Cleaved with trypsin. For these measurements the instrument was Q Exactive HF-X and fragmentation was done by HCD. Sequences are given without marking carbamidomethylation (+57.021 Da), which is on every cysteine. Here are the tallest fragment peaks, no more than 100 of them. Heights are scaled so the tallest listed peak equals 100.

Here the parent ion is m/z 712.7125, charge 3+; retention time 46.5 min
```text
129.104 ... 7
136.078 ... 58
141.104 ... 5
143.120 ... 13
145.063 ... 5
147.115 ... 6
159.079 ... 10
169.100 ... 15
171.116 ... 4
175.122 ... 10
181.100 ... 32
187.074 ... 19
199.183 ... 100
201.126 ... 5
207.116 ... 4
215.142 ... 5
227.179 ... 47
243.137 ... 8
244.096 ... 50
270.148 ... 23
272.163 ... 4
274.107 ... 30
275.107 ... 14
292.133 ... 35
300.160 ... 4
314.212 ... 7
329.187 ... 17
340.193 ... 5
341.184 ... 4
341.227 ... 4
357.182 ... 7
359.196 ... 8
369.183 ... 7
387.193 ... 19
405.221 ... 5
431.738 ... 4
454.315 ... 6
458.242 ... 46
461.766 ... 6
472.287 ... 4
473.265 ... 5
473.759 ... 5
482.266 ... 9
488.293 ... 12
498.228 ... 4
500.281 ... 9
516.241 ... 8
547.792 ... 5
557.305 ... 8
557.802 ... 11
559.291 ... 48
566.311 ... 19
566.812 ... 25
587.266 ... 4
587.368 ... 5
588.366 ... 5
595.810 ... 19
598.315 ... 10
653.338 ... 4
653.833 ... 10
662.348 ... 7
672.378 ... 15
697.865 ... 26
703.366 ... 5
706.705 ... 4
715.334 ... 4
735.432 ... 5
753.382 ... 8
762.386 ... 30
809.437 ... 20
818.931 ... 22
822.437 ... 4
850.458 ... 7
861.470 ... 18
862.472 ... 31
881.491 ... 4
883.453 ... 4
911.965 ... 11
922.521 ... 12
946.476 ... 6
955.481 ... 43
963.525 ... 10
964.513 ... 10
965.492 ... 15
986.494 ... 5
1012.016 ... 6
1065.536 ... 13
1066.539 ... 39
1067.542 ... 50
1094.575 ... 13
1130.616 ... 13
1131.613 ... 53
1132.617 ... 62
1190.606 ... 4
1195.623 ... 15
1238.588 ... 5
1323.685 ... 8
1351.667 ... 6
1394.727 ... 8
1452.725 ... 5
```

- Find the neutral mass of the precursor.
  The value is 2135.116 Da, the product of (m/z − 1.00728) and 3.

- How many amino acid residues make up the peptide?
  The peptide has 20 residues.

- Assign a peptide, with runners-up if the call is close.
  ILSGEIEAQTGDIHITPGER
Estimated confidence: 0.99
Could also be: none

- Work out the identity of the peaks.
  y_1 +R at 175.122, y_3²⁺ +GE at 181.100, y_4 +P at 458.242, y_5 +T at 559.291, y_6 +I at 672.378, y_7 +H at 809.437, y_7²⁺ at 405.221, y_8 +I at 922.521, y_8²⁺ at 461.766, y_10 +GD at 1094.575, y_10²⁺ at 547.792, y_11 +T at 1195.623, y_11²⁺ at 598.315, y_12 +Q at 1323.685, y_12²⁺ at 662.348, y_13 +A at 1394.727, y_13²⁺ at 697.865, y_14²⁺ +E at 762.386, y_15²⁺ +I at 818.931, y_16²⁺ +E at 883.453, y_17²⁺ +G at 911.965, y_18²⁺ +S at 955.481, y_19²⁺ +L at 1012.016, b_2 +IL at 227.179, b_3 +S at 314.212, b_5 +GE at 500.281, y_12-H2O²⁺ at 653.338, y_12-NH3²⁺ at 653.833, y_14-H2O²⁺ at 753.382, y_18-H2O²⁺ at 946.476, b_5-H2O at 482.266, a_2 at 199.183, a_5 at 472.287, prec-H2O³⁺ at 706.705, internal-SGE at 274.107, internal-GEI at 300.160, internal-LSGE at 387.193

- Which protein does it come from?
  ABC transporter ATP-binding protein (ykpA, A0A1D2KY73, Brochothrix thermosphacta), residues 47 to 66.

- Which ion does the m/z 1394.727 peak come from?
  You are looking at y_13 at m/z 1394.727, which corresponds to the last 13 residues (AQTGDIHITPGER), charge 1+.

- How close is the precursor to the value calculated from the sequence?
  The expected m/z is 712.7026, making the error +13.9 ppm.

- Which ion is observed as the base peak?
  m/z 199.183 is a_2: the first 2 residues (IL), charge 1+, minus CO.